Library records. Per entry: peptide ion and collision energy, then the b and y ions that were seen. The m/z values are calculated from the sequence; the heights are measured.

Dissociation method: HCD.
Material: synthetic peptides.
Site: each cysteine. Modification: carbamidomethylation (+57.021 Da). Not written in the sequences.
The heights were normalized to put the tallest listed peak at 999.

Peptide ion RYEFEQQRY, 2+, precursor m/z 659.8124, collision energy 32
peak_mz: 182.081; RelativeIntensity: 250; assignment: y1
peak_mz: 320.172; RelativeIntensity: 125; assignment: b2
peak_mz: 449.214; RelativeIntensity: 624; assignment: b3
peak_mz: 569.275; RelativeIntensity: 749; assignment: b8²⁺
peak_mz: 594.299; RelativeIntensity: 500; assignment: y4
peak_mz: 596.283; RelativeIntensity: 500; assignment: b4
peak_mz: 725.325; RelativeIntensity: 999; assignment: b5
peak_mz: 853.384; RelativeIntensity: 500; assignment: b6
peak_mz: 870.410; RelativeIntensity: 500; assignment: y6
peak_mz: 981.442; RelativeIntensity: 375; assignment: b7
peak_mz: 999.453; RelativeIntensity: 500; assignment: y7
peak_mz: 1162.516; RelativeIntensity: 375; assignment: y8

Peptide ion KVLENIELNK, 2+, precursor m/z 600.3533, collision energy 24
peak_mz: 147.113; RelativeIntensity: 316; assignment: y1
peak_mz: 228.171; RelativeIntensity: 194; assignment: b2
peak_mz: 261.156; RelativeIntensity: 194; assignment: y2
peak_mz: 341.255; RelativeIntensity: 61; assignment: b3
peak_mz: 374.240; RelativeIntensity: 153; assignment: y3
peak_mz: 470.297; RelativeIntensity: 61; assignment: b4
peak_mz: 503.282; RelativeIntensity: 143; assignment: y4
peak_mz: 536.306; RelativeIntensity: 51; assignment: y9²⁺
peak_mz: 616.366; RelativeIntensity: 61; assignment: y5
peak_mz: 697.424; RelativeIntensity: 102; assignment: b6
peak_mz: 730.409; RelativeIntensity: 163; assignment: y6
peak_mz: 826.467; RelativeIntensity: 245; assignment: b7
peak_mz: 859.452; RelativeIntensity: 255; assignment: y7
peak_mz: 939.551; RelativeIntensity: 255; assignment: b8
peak_mz: 972.536; RelativeIntensity: 999; assignment: y8
peak_mz: 1053.594; RelativeIntensity: 214; assignment: b9
peak_mz: 1071.604; RelativeIntensity: 540; assignment: y9

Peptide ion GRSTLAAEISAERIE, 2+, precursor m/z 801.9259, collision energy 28
peak_mz: 148.060; RelativeIntensity: 91; assignment: y1
peak_mz: 214.130; RelativeIntensity: 151; assignment: b2
peak_mz: 261.145; RelativeIntensity: 91; assignment: y2
peak_mz: 301.162; RelativeIntensity: 61; assignment: b3
peak_mz: 417.246; RelativeIntensity: 272; assignment: y3
peak_mz: 515.294; RelativeIntensity: 61; assignment: b5
peak_mz: 586.331; RelativeIntensity: 61; assignment: b6
peak_mz: 617.325; RelativeIntensity: 91; assignment: y5
peak_mz: 657.368; RelativeIntensity: 91; assignment: b7
peak_mz: 671.857; RelativeIntensity: 999; assignment: b13²⁺
peak_mz: 704.357; RelativeIntensity: 151; assignment: y6
peak_mz: 728.399; RelativeIntensity: 575; assignment: b14²⁺
peak_mz: 773.415; RelativeIntensity: 182; assignment: y14²⁺
peak_mz: 786.410; RelativeIntensity: 363; assignment: b8
peak_mz: 817.441; RelativeIntensity: 363; assignment: y7
peak_mz: 899.495; RelativeIntensity: 151; assignment: b9
peak_mz: 946.484; RelativeIntensity: 151; assignment: y8
peak_mz: 986.527; RelativeIntensity: 91; assignment: b10
peak_mz: 1017.521; RelativeIntensity: 182; assignment: y9
peak_mz: 1057.564; RelativeIntensity: 61; assignment: b11
peak_mz: 1088.558; RelativeIntensity: 242; assignment: y10
peak_mz: 1186.606; RelativeIntensity: 242; assignment: b12
peak_mz: 1201.642; RelativeIntensity: 91; assignment: y11
peak_mz: 1302.690; RelativeIntensity: 61; assignment: y12
peak_mz: 1389.722; RelativeIntensity: 151; assignment: y13

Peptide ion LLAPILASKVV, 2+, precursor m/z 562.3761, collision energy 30
peak_mz: 118.086; RelativeIntensity: 80; assignment: y1
peak_mz: 217.155; RelativeIntensity: 80; assignment: y2
peak_mz: 227.175; RelativeIntensity: 999; assignment: b2
peak_mz: 298.213; RelativeIntensity: 270; assignment: b3
peak_mz: 345.250; RelativeIntensity: 50; assignment: y3
peak_mz: 395.265; RelativeIntensity: 140; assignment: b4
peak_mz: 413.773; RelativeIntensity: 749; assignment: y8²⁺
peak_mz: 432.282; RelativeIntensity: 100; assignment: y4
peak_mz: 449.292; RelativeIntensity: 220; assignment: y9²⁺
peak_mz: 454.302; RelativeIntensity: 10; assignment: b9²⁺
peak_mz: 503.319; RelativeIntensity: 170; assignment: y5
peak_mz: 503.837; RelativeIntensity: 10; assignment: b10²⁺
peak_mz: 508.349; RelativeIntensity: 40; assignment: b5
peak_mz: 616.403; RelativeIntensity: 320; assignment: y6
peak_mz: 621.433; RelativeIntensity: 30; assignment: b6
peak_mz: 692.471; RelativeIntensity: 40; assignment: b7
peak_mz: 729.487; RelativeIntensity: 100; assignment: y7
peak_mz: 826.540; RelativeIntensity: 529; assignment: y8
peak_mz: 897.577; RelativeIntensity: 300; assignment: y9
peak_mz: 907.598; RelativeIntensity: 30; assignment: b9
peak_mz: 1006.666; RelativeIntensity: 50; assignment: b10
peak_mz: 1010.661; RelativeIntensity: 40; assignment: y10

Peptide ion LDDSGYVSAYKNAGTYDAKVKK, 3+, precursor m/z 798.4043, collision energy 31
peak_mz: 147.113; RelativeIntensity: 90; assignment: y1
peak_mz: 229.118; RelativeIntensity: 639; assignment: b2
peak_mz: 275.208; RelativeIntensity: 160; assignment: y2
peak_mz: 287.208; RelativeIntensity: 20; assignment: y5²⁺
peak_mz: 344.145; RelativeIntensity: 400; assignment: b3
peak_mz: 374.276; RelativeIntensity: 90; assignment: y3
peak_mz: 426.253; RelativeIntensity: 30; assignment: y7²⁺
peak_mz: 431.177; RelativeIntensity: 80; assignment: b4
peak_mz: 488.199; RelativeIntensity: 140; assignment: b5
peak_mz: 502.371; RelativeIntensity: 50; assignment: y4
peak_mz: 505.287; RelativeIntensity: 50; assignment: y9²⁺
peak_mz: 573.408; RelativeIntensity: 200; assignment: y5
peak_mz: 597.828; RelativeIntensity: 30; assignment: y11²⁺
peak_mz: 651.262; RelativeIntensity: 160; assignment: b6
peak_mz: 661.875; RelativeIntensity: 120; assignment: y12²⁺
peak_mz: 688.435; RelativeIntensity: 110; assignment: y6
peak_mz: 743.407; RelativeIntensity: 110; assignment: y13²⁺
peak_mz: 778.925; RelativeIntensity: 140; assignment: y14²⁺
peak_mz: 822.441; RelativeIntensity: 609; assignment: y15²⁺
peak_mz: 851.499; RelativeIntensity: 90; assignment: y7
peak_mz: 871.975; RelativeIntensity: 480; assignment: y16²⁺
peak_mz: 952.546; RelativeIntensity: 110; assignment: y8
peak_mz: 953.507; RelativeIntensity: 310; assignment: y17²⁺
peak_mz: 982.018; RelativeIntensity: 420; assignment: y18²⁺
peak_mz: 1009.568; RelativeIntensity: 250; assignment: y9
peak_mz: 1025.534; RelativeIntensity: 509; assignment: y19²⁺
peak_mz: 1080.605; RelativeIntensity: 100; assignment: y10
peak_mz: 1083.047; RelativeIntensity: 999; assignment: y20²⁺
peak_mz: 1194.648; RelativeIntensity: 210; assignment: y11
peak_mz: 1322.743; RelativeIntensity: 80; assignment: y12
peak_mz: 1485.806; RelativeIntensity: 40; assignment: y13

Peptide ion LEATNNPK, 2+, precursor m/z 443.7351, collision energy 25
peak_mz: 147.113; RelativeIntensity: 30; assignment: y1
peak_mz: 243.134; RelativeIntensity: 470; assignment: b2
peak_mz: 244.166; RelativeIntensity: 30; assignment: y2
peak_mz: 314.171; RelativeIntensity: 40; assignment: b3
peak_mz: 358.208; RelativeIntensity: 30; assignment: y3
peak_mz: 472.251; RelativeIntensity: 40; assignment: y4
peak_mz: 573.299; RelativeIntensity: 130; assignment: y5
peak_mz: 644.336; RelativeIntensity: 999; assignment: y6
peak_mz: 773.379; RelativeIntensity: 290; assignment: y7